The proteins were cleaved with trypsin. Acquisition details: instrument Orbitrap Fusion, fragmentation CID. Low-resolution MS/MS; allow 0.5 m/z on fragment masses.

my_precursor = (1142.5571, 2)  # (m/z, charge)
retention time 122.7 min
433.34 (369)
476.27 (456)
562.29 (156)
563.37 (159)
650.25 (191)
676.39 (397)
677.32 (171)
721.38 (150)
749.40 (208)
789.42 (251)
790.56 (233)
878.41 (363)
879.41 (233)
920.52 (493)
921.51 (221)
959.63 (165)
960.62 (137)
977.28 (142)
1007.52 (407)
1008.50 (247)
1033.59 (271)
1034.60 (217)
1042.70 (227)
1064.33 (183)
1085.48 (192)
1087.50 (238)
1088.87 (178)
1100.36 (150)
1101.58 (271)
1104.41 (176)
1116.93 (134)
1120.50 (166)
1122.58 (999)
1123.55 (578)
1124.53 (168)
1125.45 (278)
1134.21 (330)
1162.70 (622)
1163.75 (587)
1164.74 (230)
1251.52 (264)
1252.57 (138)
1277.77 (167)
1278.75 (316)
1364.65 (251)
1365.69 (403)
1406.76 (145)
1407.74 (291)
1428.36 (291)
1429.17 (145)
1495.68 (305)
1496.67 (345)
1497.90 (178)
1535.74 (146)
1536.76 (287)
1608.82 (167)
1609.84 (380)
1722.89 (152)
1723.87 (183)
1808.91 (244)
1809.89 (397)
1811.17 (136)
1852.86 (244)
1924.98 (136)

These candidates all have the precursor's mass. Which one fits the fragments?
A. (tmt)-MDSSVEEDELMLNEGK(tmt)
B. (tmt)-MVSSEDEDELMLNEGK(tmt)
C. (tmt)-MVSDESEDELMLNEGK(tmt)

Option A, (tmt)-MDSSVEEDELMLNEGK(tmt). Number of matched b and y ions: 23 for A, 17 for B and 17 for C.

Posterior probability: 0.99
Assigned peaks:
* 433.34 = y(2)
* 476.27 = b(2)
* 562.29 = y(3)
* 563.37 = b(3)
* 650.25 = b(4)
* 676.39 = y(4)
* 677.32 = y(4) 13C
* 721.38 = a(5)
* 749.40 = b(5)
* 789.42 = y(5)
* 878.41 = b(6)
* 879.41 = b(6) 13C
* 920.52 = y(6)
* 921.51 = y(6) 13C
* 1007.52 = b(7)
* 1008.50 = b(7) 13C
* 1033.59 = y(7)
* 1034.60 = y(7) 13C
* 1104.41 = b(8)-H2O
* 1122.58 = b(8)
* 1123.55 = b(8) 13C
* 1162.70 = y(8)
* 1251.52 = b(9)
* 1252.57 = b(9) 13C
* 1277.77 = y(9)
* 1364.65 = b(10)
* 1406.76 = y(10)
* 1495.68 = b(11)
* 1496.67 = b(11) 13C
* 1535.74 = y(11)
* 1608.82 = b(12)
* 1722.89 = b(13)
* 1723.87 = b(13) 13C
* 1808.91 = y(14)